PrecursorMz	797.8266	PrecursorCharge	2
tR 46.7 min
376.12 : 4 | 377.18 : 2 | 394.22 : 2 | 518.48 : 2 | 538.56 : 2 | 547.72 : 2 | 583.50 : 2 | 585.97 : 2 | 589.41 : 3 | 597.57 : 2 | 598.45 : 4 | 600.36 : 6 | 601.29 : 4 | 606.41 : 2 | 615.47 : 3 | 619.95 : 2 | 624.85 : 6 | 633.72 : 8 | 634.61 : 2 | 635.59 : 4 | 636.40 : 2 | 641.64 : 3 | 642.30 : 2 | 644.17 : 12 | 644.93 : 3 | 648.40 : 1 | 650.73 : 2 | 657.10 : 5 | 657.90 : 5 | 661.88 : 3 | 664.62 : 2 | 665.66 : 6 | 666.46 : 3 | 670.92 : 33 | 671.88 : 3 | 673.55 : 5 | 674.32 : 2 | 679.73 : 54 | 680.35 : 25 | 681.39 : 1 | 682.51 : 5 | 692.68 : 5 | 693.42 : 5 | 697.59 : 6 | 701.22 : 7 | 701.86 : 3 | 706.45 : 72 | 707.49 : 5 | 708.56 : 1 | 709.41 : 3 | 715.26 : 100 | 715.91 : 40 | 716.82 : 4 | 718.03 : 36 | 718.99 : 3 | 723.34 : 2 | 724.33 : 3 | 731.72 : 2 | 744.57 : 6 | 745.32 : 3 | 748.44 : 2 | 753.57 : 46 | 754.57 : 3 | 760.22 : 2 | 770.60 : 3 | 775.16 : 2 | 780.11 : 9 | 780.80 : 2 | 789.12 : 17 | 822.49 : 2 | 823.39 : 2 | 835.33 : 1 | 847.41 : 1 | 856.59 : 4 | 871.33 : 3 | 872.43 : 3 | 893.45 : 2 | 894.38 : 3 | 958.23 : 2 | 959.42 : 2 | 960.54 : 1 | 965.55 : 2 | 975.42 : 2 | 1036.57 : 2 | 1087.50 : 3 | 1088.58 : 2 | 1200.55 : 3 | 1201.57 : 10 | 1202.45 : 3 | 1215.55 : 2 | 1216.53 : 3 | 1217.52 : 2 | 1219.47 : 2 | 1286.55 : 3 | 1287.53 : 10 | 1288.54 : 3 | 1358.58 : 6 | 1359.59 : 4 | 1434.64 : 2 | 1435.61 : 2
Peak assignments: 376.12 [y5], 600.36 [b5], 760.22 [b6], 789.12 [parent-H2O++], 975.42 [b8], 1201.57 [b10-H2O]
Candidate: WLGNEC[Carbamidomethyl]SQDESGAAA
Confidence: 90%
Matched intensity: 6%
Bond coverage: 4 of 14
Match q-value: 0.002
Precursor neutral mass: 1593.639 Da
Termini: one end was not made by the enzyme
Residues whose order the peaks leave open: W1-E5, S7-Q8, D9-E10, S11-A15

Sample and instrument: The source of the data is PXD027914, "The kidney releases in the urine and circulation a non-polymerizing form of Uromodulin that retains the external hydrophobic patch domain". The sample originates from Homo sapiens. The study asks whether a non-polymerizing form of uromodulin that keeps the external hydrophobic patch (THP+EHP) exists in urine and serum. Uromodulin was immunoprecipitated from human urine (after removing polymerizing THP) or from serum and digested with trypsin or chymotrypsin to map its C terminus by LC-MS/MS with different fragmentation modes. Conditions of this sample: method: Orbitrap Fusion Lumos, chymotrypsin digest, CID. The proteins had been digested by chymotrypsin. Precursor fragmentation: CID. Fragment masses are of low resolution, good to about 0.5 m/z.